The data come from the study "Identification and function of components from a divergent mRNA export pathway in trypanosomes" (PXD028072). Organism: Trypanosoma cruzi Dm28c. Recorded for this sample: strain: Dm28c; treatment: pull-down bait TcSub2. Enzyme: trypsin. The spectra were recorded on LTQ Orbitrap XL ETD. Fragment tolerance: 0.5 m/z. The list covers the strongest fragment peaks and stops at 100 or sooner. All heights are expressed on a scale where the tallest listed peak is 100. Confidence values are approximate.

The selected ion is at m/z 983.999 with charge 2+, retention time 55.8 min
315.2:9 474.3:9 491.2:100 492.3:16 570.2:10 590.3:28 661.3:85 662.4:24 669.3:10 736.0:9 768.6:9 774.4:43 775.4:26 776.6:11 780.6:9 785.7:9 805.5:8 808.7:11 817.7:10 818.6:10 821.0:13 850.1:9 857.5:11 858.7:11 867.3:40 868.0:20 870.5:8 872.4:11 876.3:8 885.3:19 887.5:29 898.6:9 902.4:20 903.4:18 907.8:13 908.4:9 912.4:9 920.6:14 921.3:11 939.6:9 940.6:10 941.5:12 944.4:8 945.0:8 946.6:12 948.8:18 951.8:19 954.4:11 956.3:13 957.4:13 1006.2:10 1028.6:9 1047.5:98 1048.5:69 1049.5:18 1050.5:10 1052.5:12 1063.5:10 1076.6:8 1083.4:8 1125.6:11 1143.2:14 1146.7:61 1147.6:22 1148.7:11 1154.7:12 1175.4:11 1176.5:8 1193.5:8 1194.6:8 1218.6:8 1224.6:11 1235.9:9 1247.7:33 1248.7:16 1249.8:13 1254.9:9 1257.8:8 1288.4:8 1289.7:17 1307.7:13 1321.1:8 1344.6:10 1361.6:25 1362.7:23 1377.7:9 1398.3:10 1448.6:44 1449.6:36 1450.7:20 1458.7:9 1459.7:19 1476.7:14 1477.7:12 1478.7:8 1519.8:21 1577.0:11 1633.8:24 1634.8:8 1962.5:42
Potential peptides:
1. YAVGGASNTVC[Carbamidomethyl]LLAVSAEGK (99%)
Intensity explained: 57%
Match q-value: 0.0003
Protein: Uncharacterized protein (TCDM_08541, V5BGQ4)
Position in protein: 181-200
Species: Trypanosoma cruzi
Measured neutral mass: 1965.983 Da
Annotation: [(315.2, "y3-H2O"), (491.2, "y5"), (492.3, "y5 isotope"), (590.3, "y6"), (661.3, "y7"), (662.4, "y7 isotope"), (774.4, "y8"), (775.4, "y8 isotope"), (867.3, "y18++"), (870.5, "y9-NH3"), (887.5, "y9"), (902.4, "b10-H2O or y19++"), (920.6, "b10"), (1047.5, "y10"), (1048.5, "y10 isotope"), (1052.5, "a11"), (1146.7, "y11"), (1147.6, "y11 isotope"), (1193.5, "b12"), (1194.6, "b12 isotope"), (1247.7, "y12"), (1248.7, "y12 isotope"), (1344.6, "y13-NH3"), (1361.6, "y13"), (1362.7, "y13 isotope"), (1377.7, "b14"), (1448.6, "y14"), (1449.6, "y14 isotope"), (1458.7, "b15-H2O"), (1459.7, "b15-NH3"), (1476.7, "b15"), (1477.7, "b15 isotope"), (1519.8, "y15"), (1633.8, "y17")]